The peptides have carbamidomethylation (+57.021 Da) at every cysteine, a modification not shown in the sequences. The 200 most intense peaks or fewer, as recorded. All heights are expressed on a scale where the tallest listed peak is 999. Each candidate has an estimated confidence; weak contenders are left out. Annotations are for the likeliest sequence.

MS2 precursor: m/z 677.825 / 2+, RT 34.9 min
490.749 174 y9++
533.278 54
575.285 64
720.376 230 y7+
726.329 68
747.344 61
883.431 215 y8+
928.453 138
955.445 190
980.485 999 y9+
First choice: STWPYGSGVWSK
Reliability: 0.90
Other contenders: none
Bonds covered: 3 of 11

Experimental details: Sample organism: Arabidopsis thaliana. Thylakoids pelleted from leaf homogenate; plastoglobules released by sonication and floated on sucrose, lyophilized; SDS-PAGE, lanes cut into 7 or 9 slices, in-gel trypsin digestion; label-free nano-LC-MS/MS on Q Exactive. Experimental condition: strain: Col-0; time: 2.5 weeks growth; medium: soil, 16 hour photoperiod. Digest: trypsin. Recorded on Q Exactive.